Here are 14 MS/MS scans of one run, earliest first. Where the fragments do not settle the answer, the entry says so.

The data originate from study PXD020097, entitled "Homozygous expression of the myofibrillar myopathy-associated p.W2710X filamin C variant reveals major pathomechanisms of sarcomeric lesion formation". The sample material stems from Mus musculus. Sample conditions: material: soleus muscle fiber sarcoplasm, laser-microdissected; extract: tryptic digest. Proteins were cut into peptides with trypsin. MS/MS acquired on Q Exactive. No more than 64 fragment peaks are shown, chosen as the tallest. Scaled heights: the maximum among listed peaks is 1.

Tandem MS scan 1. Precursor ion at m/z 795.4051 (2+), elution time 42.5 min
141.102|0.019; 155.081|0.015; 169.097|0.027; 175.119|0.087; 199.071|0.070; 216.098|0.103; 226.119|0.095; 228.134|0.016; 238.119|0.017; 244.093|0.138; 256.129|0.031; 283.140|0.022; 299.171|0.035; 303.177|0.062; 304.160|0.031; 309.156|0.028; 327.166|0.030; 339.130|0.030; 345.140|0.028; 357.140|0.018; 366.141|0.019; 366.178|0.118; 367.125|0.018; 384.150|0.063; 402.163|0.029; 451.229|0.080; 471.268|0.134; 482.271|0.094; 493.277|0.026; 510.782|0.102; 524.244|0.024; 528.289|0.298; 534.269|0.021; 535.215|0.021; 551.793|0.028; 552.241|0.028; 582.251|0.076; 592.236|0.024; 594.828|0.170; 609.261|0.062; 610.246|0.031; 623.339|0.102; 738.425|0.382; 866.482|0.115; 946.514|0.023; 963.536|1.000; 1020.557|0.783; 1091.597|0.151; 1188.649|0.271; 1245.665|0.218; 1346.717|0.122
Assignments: int(PA-CO) = 141.10, int(GP) = 155.08, int(PA) = 169.10, y1 = 175.12, a2 = 216.10, int(GPA) = 226.12, int(TGP-H2O) = 238.12, b2 = 244.09, int(TGP) = 256.13, int(GPAG) = 283.14, y3 = 303.18, int(TGPA) = 327.17, b3 = 345.14, b4-H2O = 384.15, b4 = 402.16, int(PAGPAG) = 451.23, y5 = 471.27, y11²⁺ = 482.27, int(PAGPIG) = 493.28, y12²⁺ = 510.78, y6 = 528.29, b6-H2O = 552.24, y14²⁺ = 594.83, b7-H2O = 609.26, y15²⁺ = 623.34, y8 = 738.43, y10 = 866.48, y11-NH3 = 946.51, y11 = 963.54, y12 = 1020.56, y13 = 1091.60, y14 = 1188.65, y15 = 1245.67, y16 = 1346.72
Candidates, best first:
  GE[Carbamidomethyl]TGPAGPAGPIGPAGAR | 40%
  [Carbamidomethyl]-GETGPAGPAGPIGPAGAR | 20%
  something unlisted | 40%
Too few site-determining ions to place the modification firmly.

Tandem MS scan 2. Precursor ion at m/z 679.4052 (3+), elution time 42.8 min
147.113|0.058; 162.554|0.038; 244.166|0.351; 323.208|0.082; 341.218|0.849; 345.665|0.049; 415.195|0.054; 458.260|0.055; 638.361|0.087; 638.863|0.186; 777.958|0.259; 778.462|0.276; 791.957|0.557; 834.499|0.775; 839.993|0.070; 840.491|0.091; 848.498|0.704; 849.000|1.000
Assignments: y1 = 147.11, y2 = 244.17, y3-H2O = 323.21, y3 = 341.22, b3 = 415.20, b11²⁺ = 638.36, b14²⁺ = 791.96, b15-NH3²⁺ = 839.99, b15-NH3²⁺ 13C = 840.49, b15²⁺ = 848.50, b15²⁺ 13C = 849.00
Candidates, best first:
  EERPKPSRPVVPPLIPPK | 90%

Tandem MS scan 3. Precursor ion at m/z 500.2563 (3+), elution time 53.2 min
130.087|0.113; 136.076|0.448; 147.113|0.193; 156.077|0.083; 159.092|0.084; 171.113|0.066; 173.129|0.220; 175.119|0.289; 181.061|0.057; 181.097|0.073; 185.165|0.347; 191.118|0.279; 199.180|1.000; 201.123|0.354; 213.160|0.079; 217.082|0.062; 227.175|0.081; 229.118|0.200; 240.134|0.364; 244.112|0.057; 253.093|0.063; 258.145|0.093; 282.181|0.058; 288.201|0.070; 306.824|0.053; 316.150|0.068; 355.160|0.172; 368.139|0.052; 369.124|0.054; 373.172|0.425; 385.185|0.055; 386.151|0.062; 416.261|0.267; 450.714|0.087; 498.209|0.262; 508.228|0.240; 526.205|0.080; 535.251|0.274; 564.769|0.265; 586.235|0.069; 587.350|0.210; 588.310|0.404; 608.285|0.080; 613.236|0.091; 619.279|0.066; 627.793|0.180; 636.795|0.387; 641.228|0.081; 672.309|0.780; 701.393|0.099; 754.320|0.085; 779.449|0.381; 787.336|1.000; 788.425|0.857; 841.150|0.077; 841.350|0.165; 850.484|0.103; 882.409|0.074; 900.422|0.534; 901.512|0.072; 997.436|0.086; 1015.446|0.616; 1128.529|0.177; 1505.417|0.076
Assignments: y1-NH3 = 130.09, Imm-Y = 136.08, y1 = 147.11, int(LG) = 171.11, int(SL-CO) = 173.13, a2 = 199.18, int(SL) = 201.12, b2 = 227.18, int(LD) = 229.12, int(LGS-H2O) = 240.13, int(DH) = 253.09, int(LGS) = 258.15, int(SLD) = 316.15, int(GSLD) = 373.17, y7²⁺ = 450.71, y8²⁺ = 508.23, int(HN[Ammonia-loss]QY) = 526.21, y4 = 535.25, y9²⁺ = 564.77, y10²⁺ = 608.29, y11-H2O²⁺ = 627.79, y11²⁺ = 636.80, y5 = 672.31, y6 = 787.34, y7-H2O = 882.41, y7 = 900.42, y8-H2O = 997.44, y8 = 1015.45, y9 = 1128.53
Candidates, best first:
  LLGSLDIDHN[Ammonia-loss]QYK | 50%
  LLGSLDIDHNQ[Ammonia-loss]YK | 20%
  something unlisted | 30%
Too few site-determining ions to place the modification firmly.

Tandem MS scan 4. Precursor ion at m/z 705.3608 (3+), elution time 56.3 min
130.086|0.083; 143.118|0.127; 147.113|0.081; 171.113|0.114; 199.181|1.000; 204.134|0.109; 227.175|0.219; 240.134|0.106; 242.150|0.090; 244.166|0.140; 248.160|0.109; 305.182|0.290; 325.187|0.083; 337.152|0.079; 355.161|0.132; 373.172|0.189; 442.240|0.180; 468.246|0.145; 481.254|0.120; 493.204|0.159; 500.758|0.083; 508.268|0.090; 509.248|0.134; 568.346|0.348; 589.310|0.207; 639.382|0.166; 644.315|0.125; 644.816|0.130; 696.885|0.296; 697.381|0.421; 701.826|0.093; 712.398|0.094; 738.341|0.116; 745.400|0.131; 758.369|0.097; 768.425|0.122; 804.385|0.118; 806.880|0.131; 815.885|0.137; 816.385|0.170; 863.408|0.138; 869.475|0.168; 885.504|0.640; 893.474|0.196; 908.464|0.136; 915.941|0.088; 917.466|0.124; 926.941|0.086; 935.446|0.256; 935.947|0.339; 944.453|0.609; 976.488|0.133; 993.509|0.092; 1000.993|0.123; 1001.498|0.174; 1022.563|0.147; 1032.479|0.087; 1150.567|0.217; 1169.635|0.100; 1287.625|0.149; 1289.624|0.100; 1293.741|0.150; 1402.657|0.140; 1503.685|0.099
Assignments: y1-NH3 = 130.09, int(LG-CO) = 143.12, y1 = 147.11, int(LG) = 171.11, a2 = 199.18, b2 = 227.18, y2 = 248.16, int(GSLD) = 373.17, y4 = 442.24, y5 = 589.31, y10²⁺ = 644.32, y10²⁺ 13C = 644.82, y11²⁺ = 701.83, y6 = 745.40, y12²⁺ = 758.37, y13-H2O²⁺ = 806.88, y13²⁺ = 815.89, y13²⁺ 13C = 816.39, y7 = 908.46, y15²⁺ = 915.94, y16-H2O²⁺ = 935.45, y16-NH3²⁺ = 935.95, y16²⁺ = 944.45, y17²⁺ = 1000.99, y17²⁺ 13C = 1001.50, y9 = 1150.57, y10 = 1287.63, y11 = 1402.66
Candidates, best first:
  LLGSLDIDHNQYK[Formyl]FGHTK | 90%

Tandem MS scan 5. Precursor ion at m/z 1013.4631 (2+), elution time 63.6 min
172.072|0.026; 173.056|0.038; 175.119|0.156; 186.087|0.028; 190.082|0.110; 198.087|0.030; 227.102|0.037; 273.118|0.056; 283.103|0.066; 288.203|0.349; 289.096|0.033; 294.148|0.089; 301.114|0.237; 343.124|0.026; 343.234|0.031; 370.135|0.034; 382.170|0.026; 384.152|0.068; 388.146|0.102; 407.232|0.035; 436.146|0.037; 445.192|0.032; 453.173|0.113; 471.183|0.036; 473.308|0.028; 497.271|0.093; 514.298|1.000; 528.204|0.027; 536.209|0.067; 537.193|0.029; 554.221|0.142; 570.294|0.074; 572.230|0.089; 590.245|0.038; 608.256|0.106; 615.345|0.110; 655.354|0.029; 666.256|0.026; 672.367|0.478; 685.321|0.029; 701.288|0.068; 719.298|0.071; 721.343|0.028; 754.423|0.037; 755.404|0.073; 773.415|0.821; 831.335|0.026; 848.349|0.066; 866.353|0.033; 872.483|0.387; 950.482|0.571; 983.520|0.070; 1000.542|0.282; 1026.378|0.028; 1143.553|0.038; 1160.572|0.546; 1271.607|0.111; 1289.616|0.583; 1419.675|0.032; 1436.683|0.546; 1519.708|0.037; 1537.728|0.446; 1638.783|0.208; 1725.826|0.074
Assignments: b2 = 173.06, y1 = 175.12, int(GQ) = 186.09, int(PE) = 227.10, a3 = 273.12, b3-H2O = 283.10, y2 = 288.20, int(C[Carbamidomethyl]Q) = 289.10, b3 = 301.11, b4-H2O = 370.14, b4 = 388.15, b5-H2O = 471.18, y4-NH3 = 497.27, y4 = 514.30, b6-H2O = 572.23, b6 = 590.25, y5 = 615.35, y6 = 672.37, b7-H2O = 719.30, y7-H2O = 755.40, y7 = 773.42, b8-H2O = 848.35, b8 = 866.35, y8 = 872.48, y9-NH3 = 983.52, y9 = 1000.54, b9 = 1026.38, y10-NH3 = 1143.55, y10 = 1160.57, y11-H2O = 1271.61, y11 = 1289.62, y12 = 1436.68, y13-H2O = 1519.71, y13 = 1537.73, y14 = 1638.78
Candidates, best first:
  N[Deamidated]GQSTTFEC[Carbamidomethyl]QVTGTPEIR | 98%

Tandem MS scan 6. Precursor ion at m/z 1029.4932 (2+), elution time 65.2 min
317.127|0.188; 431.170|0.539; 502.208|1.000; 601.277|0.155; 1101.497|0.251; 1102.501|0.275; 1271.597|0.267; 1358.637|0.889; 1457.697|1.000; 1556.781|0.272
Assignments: b2 = 317.13, b3 = 431.17, b4 = 502.21, b5 = 601.28, y9 = 1101.50, y9 13C = 1102.50, y11 = 1271.60, y12 = 1358.64, y13 = 1457.70, y14 = 1556.78
Candidates, best first:
  [Carbamidomethyl]-VC[Carbamidomethyl]NAVVSGLSSGQEYQFR | 40%
  something unlisted | 60%

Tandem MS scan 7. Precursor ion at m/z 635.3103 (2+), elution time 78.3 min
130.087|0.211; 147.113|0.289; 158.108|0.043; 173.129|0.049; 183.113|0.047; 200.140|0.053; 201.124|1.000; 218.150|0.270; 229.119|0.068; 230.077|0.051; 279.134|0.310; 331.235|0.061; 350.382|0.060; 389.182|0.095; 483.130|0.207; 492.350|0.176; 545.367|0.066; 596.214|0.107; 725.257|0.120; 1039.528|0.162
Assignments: y1-NH3 = 130.09, y1 = 147.11, y2-H2O = 200.14, a2 = 201.12, y2 = 218.15, b2 = 229.12, y3 = 331.24, b4 = 483.13, y5 = 545.37, b5 = 596.21, b6 = 725.26
Candidates, best first:
  DIDDLELTLAK plus an aluminium ion in place of three protons (+23.958 Da), site not determined | 90%

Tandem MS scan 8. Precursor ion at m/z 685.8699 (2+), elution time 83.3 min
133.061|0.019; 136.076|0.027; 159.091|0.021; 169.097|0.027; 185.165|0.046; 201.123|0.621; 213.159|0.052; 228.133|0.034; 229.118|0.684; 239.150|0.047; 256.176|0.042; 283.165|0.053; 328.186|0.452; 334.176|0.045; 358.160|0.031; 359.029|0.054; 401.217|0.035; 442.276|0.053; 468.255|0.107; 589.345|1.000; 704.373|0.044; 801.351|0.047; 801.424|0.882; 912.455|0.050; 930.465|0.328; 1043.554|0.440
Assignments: int(PA) = 169.10, int(LV-CO) = 185.17, a2 = 201.12, int(LV) = 213.16, b2 = 229.12, int(VR) = 256.18, b3 = 328.19, y3 = 334.18, y7²⁺ = 401.22, int(PDVR) = 468.26, y5 = 589.35, y6 = 704.37, y7 = 801.42, y8-H2O = 912.46, y8 = 930.47, y9 = 1043.55
Candidates, best first:
  DLVIEPDVRPAF | 99%

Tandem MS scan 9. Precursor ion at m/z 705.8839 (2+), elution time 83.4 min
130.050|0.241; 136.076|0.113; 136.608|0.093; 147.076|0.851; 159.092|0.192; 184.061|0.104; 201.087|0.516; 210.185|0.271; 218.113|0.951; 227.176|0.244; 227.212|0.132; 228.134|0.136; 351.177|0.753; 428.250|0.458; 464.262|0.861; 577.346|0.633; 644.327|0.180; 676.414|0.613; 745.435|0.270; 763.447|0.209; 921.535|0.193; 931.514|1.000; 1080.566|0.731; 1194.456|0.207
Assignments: y1-NH3 = 130.05, y1 = 147.08, Imm-W = 159.09, y2-NH3 = 201.09, y2 = 218.11, int(II) = 227.18, b3 = 351.18, b4 = 464.26, b5 = 577.35, b6 = 676.41, b7-H2O = 745.44, b7 = 763.45, b8-H2O = 931.51, b9 = 1080.57
Candidates, best first:
  NVHIIVSWMIAQ | 99%

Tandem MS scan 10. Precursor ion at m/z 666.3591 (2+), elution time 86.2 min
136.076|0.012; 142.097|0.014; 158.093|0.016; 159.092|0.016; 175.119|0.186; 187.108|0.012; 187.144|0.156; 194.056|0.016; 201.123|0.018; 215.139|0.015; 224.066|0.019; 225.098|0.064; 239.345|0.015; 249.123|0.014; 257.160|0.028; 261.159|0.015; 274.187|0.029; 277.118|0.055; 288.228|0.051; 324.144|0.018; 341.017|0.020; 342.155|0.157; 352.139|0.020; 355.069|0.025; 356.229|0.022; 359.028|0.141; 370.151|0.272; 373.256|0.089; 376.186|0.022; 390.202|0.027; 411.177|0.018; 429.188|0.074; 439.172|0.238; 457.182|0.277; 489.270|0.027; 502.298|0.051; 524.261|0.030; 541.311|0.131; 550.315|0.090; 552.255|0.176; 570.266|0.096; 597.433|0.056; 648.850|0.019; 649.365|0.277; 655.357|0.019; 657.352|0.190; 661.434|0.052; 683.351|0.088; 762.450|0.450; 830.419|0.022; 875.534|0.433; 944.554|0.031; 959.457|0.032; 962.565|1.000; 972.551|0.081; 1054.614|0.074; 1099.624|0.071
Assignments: y1-NH3 = 158.09, y1 = 175.12, int(SL) = 201.12, int(HS) = 225.10, int(FE-CO) = 249.12, y2-NH3 = 257.16, int(IF) = 261.16, y2 = 274.19, int(FE) = 277.12, a3 = 342.16, b3-H2O = 352.14, y3-NH3 = 356.23, b3 = 370.15, y3 = 373.26, int(FEV) = 376.19, int(IFE) = 390.20, a4 = 429.19, b4-H2O = 439.17, b4 = 457.18, int(IFEV) = 489.27, y4 = 502.30, y9-H2O²⁺ = 541.31, y9²⁺ = 550.32, b5-H2O = 552.26, b5 = 570.27, y5 = 649.37, a6 = 655.36, prec-H2O²⁺ = 657.35, b6 = 683.35, y6 = 762.45, b7 = 830.42, y7 = 875.53, y8-H2O = 944.55, b8 = 959.46, y8 = 962.57, y9 = 1099.62
Candidates, best first:
  [Formyl]-GFHSLIFEVVR | 90%

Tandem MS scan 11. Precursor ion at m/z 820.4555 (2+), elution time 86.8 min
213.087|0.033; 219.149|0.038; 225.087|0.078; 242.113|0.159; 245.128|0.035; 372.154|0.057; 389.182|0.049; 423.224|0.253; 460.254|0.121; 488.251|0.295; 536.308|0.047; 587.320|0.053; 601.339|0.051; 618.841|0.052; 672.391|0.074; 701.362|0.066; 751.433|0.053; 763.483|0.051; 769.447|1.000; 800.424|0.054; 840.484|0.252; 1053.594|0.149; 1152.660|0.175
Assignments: b2 = 242.11, int(PF) = 245.13, b3 = 389.18, int(PPLD) = 423.22, a4 = 460.25, b4 = 488.25, int(PPLDL) = 536.31, b5 = 587.32, y6 = 672.39, b6 = 701.36, y7-H2O = 751.43, y7 = 769.45, b7 = 800.42, y8 = 840.48, y10 = 1053.59, y11 = 1152.66
Candidates, best first:
  [Carbamidomethyl]-SPFVVNVAPPLDLSK | 70%
  something unlisted | 30%

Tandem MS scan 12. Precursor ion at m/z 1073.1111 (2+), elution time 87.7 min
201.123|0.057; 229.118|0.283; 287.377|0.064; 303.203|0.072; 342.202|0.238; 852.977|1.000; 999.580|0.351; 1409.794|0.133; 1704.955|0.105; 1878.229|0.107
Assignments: a2 = 201.12, b2 = 229.12, y2 = 303.20, b3 = 342.20, y16²⁺ = 852.98, y9 = 999.58, y13 = 1409.79, y16 = 1704.96
Candidates, best first:
  VELVPPTPAEIPTAIQSVK[Formyl]K | 35%
  something unlisted | 65%

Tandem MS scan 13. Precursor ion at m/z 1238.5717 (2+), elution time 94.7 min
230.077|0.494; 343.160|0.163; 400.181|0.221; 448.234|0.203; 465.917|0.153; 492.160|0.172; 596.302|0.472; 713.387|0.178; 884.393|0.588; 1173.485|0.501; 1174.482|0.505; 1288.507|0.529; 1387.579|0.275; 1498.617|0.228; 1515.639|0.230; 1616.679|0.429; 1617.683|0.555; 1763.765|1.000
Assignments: b2 = 230.08, int(QVD) = 343.16, b4 = 400.18, y3 = 448.23, b6-H2O = 596.30, b7 = 713.39, y7 = 884.39, y10 = 1173.49, y10 13C = 1174.48, y11 = 1288.51, y12 = 1387.58, y13-NH3 = 1498.62, y13 = 1515.64, y14 = 1616.68, y14 13C = 1617.68, y15 = 1763.77
Candidates, best first:
  N[Deamidated]NVATLVFTQVDSSDSGEYIC[Carbamidomethyl]R | 60%
  NN[Deamidated]VATLVFTQVDSSDSGEYIC[Carbamidomethyl]R | 25%
Too few site-determining ions to place the modification firmly.

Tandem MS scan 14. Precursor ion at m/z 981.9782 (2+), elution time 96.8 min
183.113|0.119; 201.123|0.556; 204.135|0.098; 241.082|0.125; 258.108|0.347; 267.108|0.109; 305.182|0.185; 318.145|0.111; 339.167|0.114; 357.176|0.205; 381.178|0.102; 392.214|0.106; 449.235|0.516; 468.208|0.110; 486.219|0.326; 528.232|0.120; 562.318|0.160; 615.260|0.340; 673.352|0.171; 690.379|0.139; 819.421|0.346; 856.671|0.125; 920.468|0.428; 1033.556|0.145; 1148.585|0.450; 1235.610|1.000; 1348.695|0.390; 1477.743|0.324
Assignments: a2 = 201.12, y2 = 204.14, int(QE) = 258.11, y3 = 305.18, b3-H2O = 339.17, b3 = 357.18, y4 = 392.21, y5 = 449.24, b4-H2O = 468.21, b4 = 486.22, y6 = 562.32, b5 = 615.26, y7-NH3 = 673.35, y7 = 690.38, y8 = 819.42, y9 = 920.47, y10 = 1033.56, y11 = 1148.59, y12 = 1235.61, y13 = 1348.70, y14 = 1477.74
Candidates, best first:
  N[Deamidated]LQEEISDLTEQLGSTGK | 95%